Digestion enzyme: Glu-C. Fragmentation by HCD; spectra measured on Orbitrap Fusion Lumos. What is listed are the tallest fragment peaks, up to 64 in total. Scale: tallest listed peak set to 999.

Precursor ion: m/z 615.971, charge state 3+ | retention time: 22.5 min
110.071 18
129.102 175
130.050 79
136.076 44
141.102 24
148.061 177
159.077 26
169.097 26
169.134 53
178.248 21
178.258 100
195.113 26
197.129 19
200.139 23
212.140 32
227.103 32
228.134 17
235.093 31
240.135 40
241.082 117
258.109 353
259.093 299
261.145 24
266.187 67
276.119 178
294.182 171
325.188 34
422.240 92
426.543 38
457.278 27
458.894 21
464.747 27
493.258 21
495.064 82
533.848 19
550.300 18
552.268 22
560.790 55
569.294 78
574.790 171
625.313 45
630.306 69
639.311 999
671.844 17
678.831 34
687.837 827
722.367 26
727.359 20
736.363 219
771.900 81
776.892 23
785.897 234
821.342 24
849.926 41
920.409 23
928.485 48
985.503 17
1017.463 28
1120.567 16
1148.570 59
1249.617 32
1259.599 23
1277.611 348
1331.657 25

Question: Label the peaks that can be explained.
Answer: y1 +E (148.061), y2 +Q (276.119), y5 +PPV (569.294), b2 +TG (159.077), b5 +AKV (457.278), b9 (928.485), b9^2 (464.747), b10 +G (985.503), b10^2 (493.258), b11 +Y (1148.570), b11^2 (574.790), b12 +E (1277.611), b12^2 (639.311), b13^2 +P (687.837), b14^2 +P (736.363), b15^2 +V (785.897), b16^2 +Q (849.926), y1-H2O (130.050), y2-H2O (258.109), y2-NH3 (259.093), y5-NH3 (552.268), b12-H2O (1259.599), b12-H2O^2 (630.306), b13-H2O^2 (678.831), b14-H2O^2 (727.359), b15-H2O^2 (776.892), a12 (1249.617), internal PV-CO (169.134), internal PP (195.113), internal PV (197.129), internal AK (200.139), internal EP (227.103), internal VQ (228.134), internal PPV (294.182), internal PVQ (325.188), internal PPVQ (422.240), imm. Y (136.076)

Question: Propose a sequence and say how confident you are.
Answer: TGAKVERADGYEPPVQE (prob. 99%)

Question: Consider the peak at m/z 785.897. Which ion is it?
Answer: m/z: 785.897 | Ion: b15^2 | Description: the first 15 residues (TGAKVERADGYEPPV), charge 2+

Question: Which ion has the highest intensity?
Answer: The ion observed at m/z 639.311 is b12^2. It represents the first 12 residues (TGAKVERADGYE), charge 2+.